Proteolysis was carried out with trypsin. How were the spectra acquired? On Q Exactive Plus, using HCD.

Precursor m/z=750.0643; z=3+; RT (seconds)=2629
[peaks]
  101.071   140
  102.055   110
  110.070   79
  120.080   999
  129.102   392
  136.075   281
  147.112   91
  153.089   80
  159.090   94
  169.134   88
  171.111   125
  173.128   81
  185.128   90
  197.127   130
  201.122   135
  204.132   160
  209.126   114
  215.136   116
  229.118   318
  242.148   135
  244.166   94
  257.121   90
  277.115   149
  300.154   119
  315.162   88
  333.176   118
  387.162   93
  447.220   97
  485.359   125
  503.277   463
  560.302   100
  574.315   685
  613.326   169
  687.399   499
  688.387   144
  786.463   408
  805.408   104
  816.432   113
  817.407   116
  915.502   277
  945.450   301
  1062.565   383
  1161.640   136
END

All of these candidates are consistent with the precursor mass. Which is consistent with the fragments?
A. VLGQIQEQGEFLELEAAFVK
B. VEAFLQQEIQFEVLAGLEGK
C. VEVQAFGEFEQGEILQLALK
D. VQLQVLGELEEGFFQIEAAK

Pick B, VEAFLQQEIQFEVLAGLEGK. Matched b and y fragment ions: 3 for A, 15 for B, 2 for C and 1 for D.

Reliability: 99%
Matched peaks: 120.08 is imm(F), 574.32 is y6, 687.40 is y7, 503.28 is y5, 786.46 is y8, 129.10 is y1-H2O, 1062.57 is y10, 229.12 is b2, 945.45 is b8, 915.50 is y9, 204.13 is y2, 277.12 is internal-FE, 101.07 is imm(Q), 242.15 is internal-LQ, 201.12 is a2, 171.11 is internal-GL, 300.15 is b3, 333.18 is y3, 816.43 is b7, 102.06 is imm(E), 560.30 is b5, 447.22 is b4, 147.11 is y1, 257.12 is internal-QQ, 185.13 is internal-LA, 315.16 is y3-H2O